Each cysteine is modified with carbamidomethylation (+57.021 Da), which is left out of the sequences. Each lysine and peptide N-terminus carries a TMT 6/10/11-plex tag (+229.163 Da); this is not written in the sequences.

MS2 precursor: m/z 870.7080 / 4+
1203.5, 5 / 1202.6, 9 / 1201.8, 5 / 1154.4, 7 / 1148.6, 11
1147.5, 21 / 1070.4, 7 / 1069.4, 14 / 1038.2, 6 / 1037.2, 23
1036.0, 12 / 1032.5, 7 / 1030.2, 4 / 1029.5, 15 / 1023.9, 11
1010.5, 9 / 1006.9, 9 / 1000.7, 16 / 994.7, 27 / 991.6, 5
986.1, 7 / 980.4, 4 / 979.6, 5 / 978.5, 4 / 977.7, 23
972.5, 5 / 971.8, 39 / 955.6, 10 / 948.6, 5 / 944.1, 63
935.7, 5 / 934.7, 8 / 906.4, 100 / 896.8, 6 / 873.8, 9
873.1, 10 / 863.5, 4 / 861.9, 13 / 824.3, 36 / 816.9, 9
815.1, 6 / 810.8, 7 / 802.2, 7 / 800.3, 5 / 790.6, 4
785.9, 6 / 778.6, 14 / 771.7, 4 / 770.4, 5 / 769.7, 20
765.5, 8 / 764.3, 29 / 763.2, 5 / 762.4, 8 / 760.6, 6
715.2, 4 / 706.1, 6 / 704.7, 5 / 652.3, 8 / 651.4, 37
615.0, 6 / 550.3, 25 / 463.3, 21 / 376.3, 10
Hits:
  NGILYLEDPVNHEWYPHYFVLTSSK: 99%
Formula: C159[13C]8H241N35[15N]2O44
Monoisotopic mass: 3478.7967 Da
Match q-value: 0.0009
Protein: 1-phosphatidylinositol 4,5-bisphosphate phosphodiesterase gamma-1 (PLCG1, P19174)
Protein's organism: Homo sapiens
Neutral mass: 3478.803 Da
Labelled peaks: 376.3 (y1); 463.3 (y2); 550.3 (y3); 651.4 (y4); 652.3 (y4 isotope); 764.3 (y5); 765.5 (y5 isotope); 769.7 (b17^3); 778.6 (y17^3); 785.9 (y11^2); 816.9 (y18^3); 824.3 (b18^3); 863.5 (y6); 873.1 (b19^3); 906.4 (b20^3); 955.6 (b14^2); 977.7 (b22^3); 1010.5 (y7); 1032.5 (b7); 1037.2 (b15^2); 1069.4 (y15^2); 1147.5 (b8); 1148.6 (b8 isotope)

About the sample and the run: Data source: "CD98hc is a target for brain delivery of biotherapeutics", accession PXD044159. The sample comes from Homo sapiens. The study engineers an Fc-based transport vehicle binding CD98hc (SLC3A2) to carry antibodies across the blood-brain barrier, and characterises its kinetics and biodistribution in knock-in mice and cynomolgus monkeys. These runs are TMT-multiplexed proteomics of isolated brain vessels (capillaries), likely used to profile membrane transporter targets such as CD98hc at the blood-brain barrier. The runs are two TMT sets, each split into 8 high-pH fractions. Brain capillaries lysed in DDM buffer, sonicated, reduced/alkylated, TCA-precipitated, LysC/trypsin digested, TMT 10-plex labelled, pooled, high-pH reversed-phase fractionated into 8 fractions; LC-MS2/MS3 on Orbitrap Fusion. Cleaved with trypsin. Peptides were fragmented with CID and the spectra were recorded on Orbitrap Fusion. Fragments were measured at unit resolution, so match them within 0.5 m/z.